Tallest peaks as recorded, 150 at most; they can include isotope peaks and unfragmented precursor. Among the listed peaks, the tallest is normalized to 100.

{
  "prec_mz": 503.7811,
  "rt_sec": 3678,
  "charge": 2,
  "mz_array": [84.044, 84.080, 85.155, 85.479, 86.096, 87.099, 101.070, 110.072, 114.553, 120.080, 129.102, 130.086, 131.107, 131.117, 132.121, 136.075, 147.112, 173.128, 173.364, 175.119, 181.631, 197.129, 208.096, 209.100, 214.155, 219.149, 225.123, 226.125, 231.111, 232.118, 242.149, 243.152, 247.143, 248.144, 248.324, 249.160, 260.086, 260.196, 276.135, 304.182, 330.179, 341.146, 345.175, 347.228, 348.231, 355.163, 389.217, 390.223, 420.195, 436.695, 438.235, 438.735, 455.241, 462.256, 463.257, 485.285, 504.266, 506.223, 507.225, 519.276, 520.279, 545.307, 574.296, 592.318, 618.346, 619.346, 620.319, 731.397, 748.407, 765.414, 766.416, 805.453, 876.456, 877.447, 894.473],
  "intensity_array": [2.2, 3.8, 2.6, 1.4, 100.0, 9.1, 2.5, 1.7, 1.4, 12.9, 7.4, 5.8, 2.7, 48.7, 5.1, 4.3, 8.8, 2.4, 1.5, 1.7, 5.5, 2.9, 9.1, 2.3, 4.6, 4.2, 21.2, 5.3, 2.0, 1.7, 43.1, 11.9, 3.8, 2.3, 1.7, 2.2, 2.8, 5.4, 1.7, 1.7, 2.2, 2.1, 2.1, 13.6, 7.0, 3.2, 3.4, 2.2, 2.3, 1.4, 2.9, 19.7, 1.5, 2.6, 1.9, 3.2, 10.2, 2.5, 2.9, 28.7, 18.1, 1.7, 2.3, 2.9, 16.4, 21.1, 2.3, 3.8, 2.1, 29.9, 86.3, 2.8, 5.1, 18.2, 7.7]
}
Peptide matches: {"LQFVGDSLK": 0.99}
Chemical formula: C46H75N11O14
Calculated mass: 1005.5495 Da
Precursor error: -1.8 ppm
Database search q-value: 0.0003
Observed mass: 1005.548 Da
Stretches of unproven order: L1-Q2
Fragment assignments:
y1	147.11
y2	260.20
y3	347.23
y4	462.26
y5	519.28
y6	618.35
y7	765.41
b2	242.15
b3	389.22
b5	545.31
y1-H2O	129.10
y1-NH3	130.09
y8-H2O²⁺	438.24
b2-NH3	225.12
a2	214.16
internal FV-CO	219.15
internal FV	247.14
internal GDS	260.09
internal QF	276.14
immonium Q-NH3	84.04
immonium K-NH3	84.08
immonium L/I	86.10
immonium Q	101.07
immonium F	120.08
immonium L/I M+1	87.10
b2-NH3 M+1	226.13
b2 M+1	243.15
y3 M+1	348.23
y5 M+1	520.28

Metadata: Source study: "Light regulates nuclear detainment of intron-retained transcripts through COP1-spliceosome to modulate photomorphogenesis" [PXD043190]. Sample origin: Arabidopsis thaliana. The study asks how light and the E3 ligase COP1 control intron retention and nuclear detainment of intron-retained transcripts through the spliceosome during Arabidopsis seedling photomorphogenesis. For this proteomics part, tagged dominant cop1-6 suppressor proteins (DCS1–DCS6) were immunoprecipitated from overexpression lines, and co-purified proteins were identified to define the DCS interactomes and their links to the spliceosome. Sample conditions: genotype: DCS2 overexpression (YFP tag); treatment: immunoprecipitation bait DCS2 (YFP tag). Digestion: trypsin. Fragmentation by HCD; spectra measured on Orbitrap Fusion.